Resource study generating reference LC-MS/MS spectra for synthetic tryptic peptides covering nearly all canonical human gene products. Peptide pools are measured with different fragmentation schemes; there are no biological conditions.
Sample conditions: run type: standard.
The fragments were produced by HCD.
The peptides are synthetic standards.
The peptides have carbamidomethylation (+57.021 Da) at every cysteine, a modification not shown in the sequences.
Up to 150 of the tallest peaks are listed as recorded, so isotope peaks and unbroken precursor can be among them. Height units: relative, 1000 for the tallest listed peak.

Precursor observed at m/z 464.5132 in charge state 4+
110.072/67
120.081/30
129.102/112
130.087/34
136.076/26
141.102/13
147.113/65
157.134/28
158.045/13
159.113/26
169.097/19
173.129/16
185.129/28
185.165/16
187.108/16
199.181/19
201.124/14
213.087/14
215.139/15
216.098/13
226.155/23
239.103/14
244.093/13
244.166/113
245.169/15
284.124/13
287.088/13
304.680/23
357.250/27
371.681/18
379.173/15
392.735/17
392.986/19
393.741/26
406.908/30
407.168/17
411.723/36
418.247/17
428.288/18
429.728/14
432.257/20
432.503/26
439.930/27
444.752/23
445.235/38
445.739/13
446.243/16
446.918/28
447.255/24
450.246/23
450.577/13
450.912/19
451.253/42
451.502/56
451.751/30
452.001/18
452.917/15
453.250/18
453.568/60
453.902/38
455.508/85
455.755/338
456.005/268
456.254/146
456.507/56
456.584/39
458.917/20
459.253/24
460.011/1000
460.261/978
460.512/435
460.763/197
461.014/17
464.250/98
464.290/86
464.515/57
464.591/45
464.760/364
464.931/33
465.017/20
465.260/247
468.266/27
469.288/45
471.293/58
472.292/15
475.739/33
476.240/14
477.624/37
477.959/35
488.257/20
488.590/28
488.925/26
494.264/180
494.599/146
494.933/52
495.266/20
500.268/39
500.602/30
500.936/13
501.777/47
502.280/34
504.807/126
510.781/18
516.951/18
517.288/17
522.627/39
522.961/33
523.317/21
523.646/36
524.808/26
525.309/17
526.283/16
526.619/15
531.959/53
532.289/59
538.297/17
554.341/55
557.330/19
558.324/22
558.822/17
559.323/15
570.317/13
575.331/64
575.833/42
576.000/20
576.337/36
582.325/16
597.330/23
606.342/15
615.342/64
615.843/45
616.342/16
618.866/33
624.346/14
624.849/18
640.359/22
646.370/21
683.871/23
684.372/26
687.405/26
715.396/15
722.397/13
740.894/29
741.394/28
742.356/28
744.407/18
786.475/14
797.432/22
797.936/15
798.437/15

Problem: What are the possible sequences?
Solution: EGTHIRVNLLNHNIPK
Confidence: 0.99

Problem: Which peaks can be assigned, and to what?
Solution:
110.072,H immonium
129.102,y1-H2O+
130.087,y1-NH3+
147.113,y1+
226.155,y2-H2O+
244.166,y2+
245.169,y2+ isotope
304.680,y5++
357.250,y3+
392.735,y13++++
392.986,y13++++ isotope
407.168,b4-H2O+
418.247,y7++
439.930,y11+++
445.235,b8-H2O++
445.739,b8-H2O++ isotope
460.011,precursor-H2O++++
460.261,precursor-NH3++++
460.512,precursor-NH3++++ isotope
460.763,precursor-NH3++++ 2nd isotope
461.014,precursor-NH3++++ 3rd isotope
464.515,precursor++++
471.293,y4+
472.292,y4+ isotope
477.624,y12+++
477.959,y12+++ isotope
500.268,b13+++
500.602,b13+++ isotope
500.936,b13+++ 2nd isotope
501.777,b9-H2O++
502.280,b9-H2O++ isotope
510.781,b9++
523.317,y13+++
558.324,b10-H2O++
558.822,b10-H2O++ isotope
559.323,b10-H2O++ 2nd isotope
570.317,b15+++
576.000,y15+++
576.337,y15+++ isotope
615.342,b11-H2O++
615.843,b11-H2O++ isotope
616.342,b11-H2O++ 2nd isotope
624.346,b11++
624.849,b11++ isotope
683.871,b12-H2O++
684.372,b12-H2O++ isotope
722.397,y6+
740.894,b13-H2O++
741.394,b13-H2O++ isotope
797.432,b14-H2O++
797.936,b14-H2O++ isotope
798.437,b14-H2O++ 2nd isotope